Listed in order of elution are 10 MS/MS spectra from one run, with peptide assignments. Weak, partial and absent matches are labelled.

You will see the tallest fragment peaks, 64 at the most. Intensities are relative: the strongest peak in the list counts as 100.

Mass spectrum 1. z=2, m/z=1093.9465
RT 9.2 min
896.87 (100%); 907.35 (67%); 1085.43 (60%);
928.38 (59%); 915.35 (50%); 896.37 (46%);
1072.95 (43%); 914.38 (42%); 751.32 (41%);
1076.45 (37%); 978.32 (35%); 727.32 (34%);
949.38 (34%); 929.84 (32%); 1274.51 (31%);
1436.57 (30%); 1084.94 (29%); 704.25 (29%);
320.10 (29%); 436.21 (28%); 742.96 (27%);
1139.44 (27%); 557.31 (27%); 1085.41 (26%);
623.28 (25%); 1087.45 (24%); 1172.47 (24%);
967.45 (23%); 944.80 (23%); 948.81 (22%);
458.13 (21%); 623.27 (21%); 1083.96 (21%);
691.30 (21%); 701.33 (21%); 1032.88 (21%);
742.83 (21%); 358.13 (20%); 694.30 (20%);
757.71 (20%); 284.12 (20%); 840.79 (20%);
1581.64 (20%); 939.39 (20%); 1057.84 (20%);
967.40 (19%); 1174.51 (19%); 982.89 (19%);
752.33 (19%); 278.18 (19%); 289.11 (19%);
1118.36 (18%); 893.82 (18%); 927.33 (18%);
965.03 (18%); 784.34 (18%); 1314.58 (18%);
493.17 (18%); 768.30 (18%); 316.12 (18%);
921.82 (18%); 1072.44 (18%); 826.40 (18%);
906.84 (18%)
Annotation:
727.32: y6
784.34: y7
1072.44: y9
1083.96: prec-H2O 2+
Candidate: GDVEMLC(+57.02)GGPPC(+57.02)QGFSGM(+15.99)NR at M+2
Confidence: 0.45
Neutral mass: 2185.878 Da (M+2 peak)

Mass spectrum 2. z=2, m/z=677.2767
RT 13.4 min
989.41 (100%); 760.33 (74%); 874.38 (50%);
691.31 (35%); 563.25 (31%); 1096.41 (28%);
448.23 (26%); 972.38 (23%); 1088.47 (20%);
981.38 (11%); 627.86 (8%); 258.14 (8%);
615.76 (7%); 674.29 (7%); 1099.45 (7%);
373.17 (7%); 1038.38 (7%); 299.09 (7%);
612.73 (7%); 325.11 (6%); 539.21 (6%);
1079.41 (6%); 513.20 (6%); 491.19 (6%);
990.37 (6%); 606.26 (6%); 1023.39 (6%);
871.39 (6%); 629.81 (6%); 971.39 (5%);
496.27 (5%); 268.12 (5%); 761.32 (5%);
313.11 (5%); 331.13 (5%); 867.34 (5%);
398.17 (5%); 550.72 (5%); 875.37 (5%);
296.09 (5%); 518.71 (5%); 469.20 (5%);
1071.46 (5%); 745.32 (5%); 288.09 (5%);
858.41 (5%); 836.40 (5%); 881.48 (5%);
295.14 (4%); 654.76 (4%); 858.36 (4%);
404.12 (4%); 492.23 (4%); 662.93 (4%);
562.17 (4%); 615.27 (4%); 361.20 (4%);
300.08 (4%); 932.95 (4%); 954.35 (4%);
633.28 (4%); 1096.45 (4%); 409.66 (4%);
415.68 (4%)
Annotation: no ion series assigned
Candidate: no peptide assigned
Neutral mass: 1352.539 Da

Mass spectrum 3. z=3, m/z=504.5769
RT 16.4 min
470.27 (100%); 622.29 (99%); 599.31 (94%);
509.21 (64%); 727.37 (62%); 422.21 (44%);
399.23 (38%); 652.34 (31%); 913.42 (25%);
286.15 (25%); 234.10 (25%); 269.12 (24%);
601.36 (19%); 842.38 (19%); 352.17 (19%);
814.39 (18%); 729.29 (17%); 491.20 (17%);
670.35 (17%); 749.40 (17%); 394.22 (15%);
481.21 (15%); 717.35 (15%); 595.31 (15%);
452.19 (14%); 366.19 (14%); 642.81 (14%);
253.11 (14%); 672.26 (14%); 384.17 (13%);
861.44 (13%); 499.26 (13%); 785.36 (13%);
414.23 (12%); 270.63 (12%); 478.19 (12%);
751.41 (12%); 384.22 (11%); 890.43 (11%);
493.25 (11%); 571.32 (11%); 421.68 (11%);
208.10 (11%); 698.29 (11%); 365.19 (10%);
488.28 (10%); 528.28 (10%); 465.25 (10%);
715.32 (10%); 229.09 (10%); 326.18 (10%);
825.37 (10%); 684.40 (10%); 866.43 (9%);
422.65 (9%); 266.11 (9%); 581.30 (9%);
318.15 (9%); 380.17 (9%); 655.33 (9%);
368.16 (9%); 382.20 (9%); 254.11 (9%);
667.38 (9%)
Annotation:
286.15: y2
365.19: b4
382.20: y3-NH3
384.17: b8-H2O 2+
394.22: a5
399.23: y3
422.21: b5
465.25: a6
470.27: y4
493.25: b6
581.30: y5-H2O
599.31: y5
622.29: b7
642.81: y12 2+
652.34: y6-H2O
670.35: y6
727.37: y7
785.36: b8
842.38: b9
890.43: y8
913.42: b10
Candidate: IGGHGAEYGAEALE(-18.01)R
Confidence: 0.85
Elemental formula: C65H98N20O22
Precursor mass error: -5.0 ppm
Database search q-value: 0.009
Neutral mass: 1510.709 Da

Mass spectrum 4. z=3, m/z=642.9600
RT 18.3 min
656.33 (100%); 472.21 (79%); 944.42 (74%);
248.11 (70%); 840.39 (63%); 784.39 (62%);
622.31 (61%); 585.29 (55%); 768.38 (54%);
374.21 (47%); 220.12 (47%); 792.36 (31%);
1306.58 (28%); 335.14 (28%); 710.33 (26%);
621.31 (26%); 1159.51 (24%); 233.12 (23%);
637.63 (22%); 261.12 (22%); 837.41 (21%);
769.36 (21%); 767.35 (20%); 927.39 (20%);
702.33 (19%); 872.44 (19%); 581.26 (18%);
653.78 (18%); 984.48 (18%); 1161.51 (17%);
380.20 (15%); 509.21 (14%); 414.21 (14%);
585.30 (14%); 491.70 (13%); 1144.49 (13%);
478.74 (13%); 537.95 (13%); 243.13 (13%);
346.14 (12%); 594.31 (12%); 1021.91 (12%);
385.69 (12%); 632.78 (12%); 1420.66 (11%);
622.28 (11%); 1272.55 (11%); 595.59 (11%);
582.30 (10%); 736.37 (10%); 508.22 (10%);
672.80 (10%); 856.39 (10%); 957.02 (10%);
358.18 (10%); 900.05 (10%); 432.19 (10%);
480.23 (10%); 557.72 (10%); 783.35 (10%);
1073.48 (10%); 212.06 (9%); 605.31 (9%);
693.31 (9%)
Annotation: no ion series assigned
Candidate: not identified
Neutral mass: 1925.858 Da

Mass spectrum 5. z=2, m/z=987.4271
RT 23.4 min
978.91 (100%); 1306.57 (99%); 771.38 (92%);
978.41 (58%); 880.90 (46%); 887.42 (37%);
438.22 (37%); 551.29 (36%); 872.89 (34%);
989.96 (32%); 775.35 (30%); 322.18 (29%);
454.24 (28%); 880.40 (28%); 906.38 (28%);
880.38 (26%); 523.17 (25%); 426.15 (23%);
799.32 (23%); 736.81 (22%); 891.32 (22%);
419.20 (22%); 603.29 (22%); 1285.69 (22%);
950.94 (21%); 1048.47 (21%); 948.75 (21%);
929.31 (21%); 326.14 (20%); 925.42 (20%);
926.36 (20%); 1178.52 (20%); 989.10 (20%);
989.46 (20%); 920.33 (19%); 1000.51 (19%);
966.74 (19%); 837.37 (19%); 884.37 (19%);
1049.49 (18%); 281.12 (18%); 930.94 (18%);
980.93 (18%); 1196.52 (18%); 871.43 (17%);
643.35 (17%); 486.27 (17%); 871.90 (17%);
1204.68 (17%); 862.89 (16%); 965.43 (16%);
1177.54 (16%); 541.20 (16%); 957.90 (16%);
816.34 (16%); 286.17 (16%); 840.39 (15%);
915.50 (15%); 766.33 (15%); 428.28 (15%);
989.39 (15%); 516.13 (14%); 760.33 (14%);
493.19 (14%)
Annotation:
322.18: y2
426.15: b4-NH3
523.17: b5-NH3
551.29: y5
766.33: y13 2+
771.38: y7
862.89: y15-H2O 2+
871.90: y15 2+
926.36: b8
978.41: prec-H2O 2+
978.91: prec-NH3 2+
1048.47: y9
1177.54: y10
1306.57: y11
Candidate: C(+57.02)APNN(-17.03)KEEYNGYTGAFR
Confidence: 0.40
Next best: C(+57.02)APN(-17.03)NKEEYNGYTGAFR (0.30)
Too few site-determining ions to place the modification firmly.
Neutral mass: 1972.840 Da

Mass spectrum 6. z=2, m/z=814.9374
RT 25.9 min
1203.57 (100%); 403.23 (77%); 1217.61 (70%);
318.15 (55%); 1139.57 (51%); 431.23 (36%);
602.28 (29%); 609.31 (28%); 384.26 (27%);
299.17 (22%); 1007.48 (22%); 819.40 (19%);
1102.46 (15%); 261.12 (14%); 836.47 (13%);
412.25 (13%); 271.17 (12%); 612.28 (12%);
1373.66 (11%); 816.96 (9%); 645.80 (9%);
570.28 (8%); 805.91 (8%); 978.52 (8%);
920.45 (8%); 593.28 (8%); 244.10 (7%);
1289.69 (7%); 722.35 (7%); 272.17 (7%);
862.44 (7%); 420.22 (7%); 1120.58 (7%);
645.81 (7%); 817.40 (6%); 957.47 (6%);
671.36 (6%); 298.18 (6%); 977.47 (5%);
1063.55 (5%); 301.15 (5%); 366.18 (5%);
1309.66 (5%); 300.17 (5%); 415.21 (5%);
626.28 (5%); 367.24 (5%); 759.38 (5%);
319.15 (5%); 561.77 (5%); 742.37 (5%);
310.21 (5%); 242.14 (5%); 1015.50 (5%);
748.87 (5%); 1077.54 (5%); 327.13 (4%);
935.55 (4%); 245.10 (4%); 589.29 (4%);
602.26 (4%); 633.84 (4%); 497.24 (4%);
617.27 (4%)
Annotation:
271.17: a4
298.18: PIS internal
299.17: b4
384.26: a5
412.25: b5
609.31: y11 2+
722.35: y6
819.40: y7
920.45: y8
1007.48: y9
1120.58: y10
1217.61: y11
Candidate: LGAGLPISTPC(+57.02)TTVNK
Confidence: 0.90
Elemental formula: C70H121N19O23S
Precursor mass error: -0.1 ppm
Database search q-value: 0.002
Neutral mass: 1627.860 Da

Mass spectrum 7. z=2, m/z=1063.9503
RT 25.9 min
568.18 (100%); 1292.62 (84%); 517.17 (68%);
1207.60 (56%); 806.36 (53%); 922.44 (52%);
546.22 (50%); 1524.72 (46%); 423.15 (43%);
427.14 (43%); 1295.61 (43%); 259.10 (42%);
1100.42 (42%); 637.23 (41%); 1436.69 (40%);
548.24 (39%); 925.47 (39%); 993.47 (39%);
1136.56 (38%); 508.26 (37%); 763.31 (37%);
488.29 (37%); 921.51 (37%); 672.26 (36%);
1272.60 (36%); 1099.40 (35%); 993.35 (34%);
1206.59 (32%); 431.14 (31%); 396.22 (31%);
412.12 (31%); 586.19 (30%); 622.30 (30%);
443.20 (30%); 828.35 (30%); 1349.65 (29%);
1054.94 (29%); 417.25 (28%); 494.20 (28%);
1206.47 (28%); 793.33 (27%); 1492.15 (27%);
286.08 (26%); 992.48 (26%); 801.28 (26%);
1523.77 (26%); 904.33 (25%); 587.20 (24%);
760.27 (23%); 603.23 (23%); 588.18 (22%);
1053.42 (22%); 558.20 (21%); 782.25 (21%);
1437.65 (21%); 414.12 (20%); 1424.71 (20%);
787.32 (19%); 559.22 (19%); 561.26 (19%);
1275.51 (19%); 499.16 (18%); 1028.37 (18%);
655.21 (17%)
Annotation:
286.08: b3
412.12: b5-H2O
499.16: b6-H2O
517.17: b6
586.19: b7-H2O
622.30: y5
760.27: b9-H2O
904.33: b11-H2O
992.48: y9
993.35: b12
1054.94: prec-H2O 2+
1206.47: b15
1292.62: y13
1349.65: y14
1436.69: y15
Candidate: C(+39.99)AASGSSSSGSAAAALDADC(+57.02)SLK
Confidence: 0.40
Neutral mass: 2125.886 Da

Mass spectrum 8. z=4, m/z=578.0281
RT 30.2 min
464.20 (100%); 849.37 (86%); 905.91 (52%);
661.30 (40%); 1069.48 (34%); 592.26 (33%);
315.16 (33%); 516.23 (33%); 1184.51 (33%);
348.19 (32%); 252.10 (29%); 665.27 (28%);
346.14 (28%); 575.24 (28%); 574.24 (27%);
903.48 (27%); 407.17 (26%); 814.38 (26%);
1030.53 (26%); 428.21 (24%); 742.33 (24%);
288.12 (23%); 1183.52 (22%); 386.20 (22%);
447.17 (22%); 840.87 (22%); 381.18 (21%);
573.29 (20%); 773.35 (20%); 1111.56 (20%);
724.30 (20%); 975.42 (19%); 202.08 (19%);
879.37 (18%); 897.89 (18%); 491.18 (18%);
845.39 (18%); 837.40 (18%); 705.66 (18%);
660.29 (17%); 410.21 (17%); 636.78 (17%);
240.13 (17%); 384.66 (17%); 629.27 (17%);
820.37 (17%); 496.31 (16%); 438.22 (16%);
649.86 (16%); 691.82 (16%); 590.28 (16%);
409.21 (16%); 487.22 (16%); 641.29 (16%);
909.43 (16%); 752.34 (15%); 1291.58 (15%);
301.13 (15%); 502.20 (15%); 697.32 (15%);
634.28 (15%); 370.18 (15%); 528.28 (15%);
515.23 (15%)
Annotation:
288.12: y5-NH3 2+
386.20: b4
447.17: y4-NH3
464.20: y4
515.23: DVYH internal
575.24: y5-NH3
592.26: y5
742.33: y12 2+
840.87: y14-NH3 2+
849.37: y14 2+
905.91: y15 2+
1069.48: y9
1183.52: y10
Candidate: ALSNLIDVYHNYSNIQGNHH
Confidence: 0.90
Elemental formula: C101H149N31O32
Precursor mass error: -6.6 ppm
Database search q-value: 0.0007
Neutral mass: 2308.083 Da

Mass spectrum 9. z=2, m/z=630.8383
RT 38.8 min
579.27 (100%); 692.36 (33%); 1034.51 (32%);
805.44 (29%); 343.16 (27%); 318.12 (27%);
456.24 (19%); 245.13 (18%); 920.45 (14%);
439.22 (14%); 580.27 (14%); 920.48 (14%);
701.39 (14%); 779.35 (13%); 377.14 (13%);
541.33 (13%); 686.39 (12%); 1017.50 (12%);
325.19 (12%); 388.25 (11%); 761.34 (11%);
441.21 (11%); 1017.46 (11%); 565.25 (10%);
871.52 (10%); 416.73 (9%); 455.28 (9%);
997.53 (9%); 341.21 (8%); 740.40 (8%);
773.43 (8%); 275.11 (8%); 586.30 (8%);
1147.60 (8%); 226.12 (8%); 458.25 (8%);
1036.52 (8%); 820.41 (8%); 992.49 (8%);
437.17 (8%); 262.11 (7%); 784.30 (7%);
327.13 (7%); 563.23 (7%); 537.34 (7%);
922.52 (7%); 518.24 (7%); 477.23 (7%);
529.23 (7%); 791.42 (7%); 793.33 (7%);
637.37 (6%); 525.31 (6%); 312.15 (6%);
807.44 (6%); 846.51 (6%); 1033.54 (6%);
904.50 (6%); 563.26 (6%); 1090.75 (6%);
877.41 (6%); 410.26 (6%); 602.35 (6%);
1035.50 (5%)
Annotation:
318.12: y2-NH3
341.21: b3
343.16: LND internal
439.22: b4-NH3
456.24: b4
518.24: LPFC(+57.02) internal
579.27: y4
692.36: y5
805.44: y6
920.45: y7
1017.50: y8-NH3
1034.51: y8
1147.60: y9
Candidate: LLNDLLPFC(+57.02)R
Confidence: 0.99
Elemental formula: C57H93N15O15S
Precursor mass error: -6.0 ppm
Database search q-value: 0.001
Neutral mass: 1259.662 Da

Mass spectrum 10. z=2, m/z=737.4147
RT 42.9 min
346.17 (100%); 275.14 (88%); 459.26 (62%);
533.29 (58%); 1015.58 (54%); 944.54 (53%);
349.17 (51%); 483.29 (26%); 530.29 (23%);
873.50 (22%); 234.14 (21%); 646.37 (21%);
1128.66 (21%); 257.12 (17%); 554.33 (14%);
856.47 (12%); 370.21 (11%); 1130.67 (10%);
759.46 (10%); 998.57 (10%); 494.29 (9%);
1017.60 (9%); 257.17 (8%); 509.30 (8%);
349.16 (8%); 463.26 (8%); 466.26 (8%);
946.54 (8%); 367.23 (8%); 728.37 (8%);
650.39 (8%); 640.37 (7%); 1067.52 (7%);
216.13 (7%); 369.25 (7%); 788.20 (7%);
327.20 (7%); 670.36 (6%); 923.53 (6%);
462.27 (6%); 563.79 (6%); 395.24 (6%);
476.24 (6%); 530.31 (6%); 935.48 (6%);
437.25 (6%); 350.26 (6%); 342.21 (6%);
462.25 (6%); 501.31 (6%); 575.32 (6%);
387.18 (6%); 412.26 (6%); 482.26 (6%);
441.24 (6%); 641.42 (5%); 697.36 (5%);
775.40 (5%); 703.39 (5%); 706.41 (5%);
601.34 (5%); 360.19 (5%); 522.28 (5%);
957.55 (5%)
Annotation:
216.13: y2-H2O
234.14: y2
257.12: b2-H2O
275.14: b2
327.20: ALAA internal
346.17: b3
349.17: y3
370.21: LAAN internal
387.18: AIDS internal
412.26: ANLI internal
437.25: y8 2+
441.24: b4-H2O
459.26: b4
462.25: y4
530.29: b5
533.29: y5
601.34: b6
646.37: y6
697.36: b7-H2O
759.46: y7
856.47: y8-NH3
873.50: y8
923.53: b9-H2O
944.54: y9
1015.58: y10
1128.66: y11
Candidate: (+27.99)-VFALAANLIAIDSK
Confidence: 0.90
Elemental formula: C68H112N16O20
Precursor mass error: -6.1 ppm
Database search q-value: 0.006
Neutral mass: 1472.815 Da

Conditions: This one is from Mus musculus. Sample conditions: material: spleen macrophages; health: beta-thalassemia; genotype: Hbbth3/+ (heterozygous beta1/beta2 globin deletion). Digestion protease: trypsin. MS used: timsTOF Pro 2.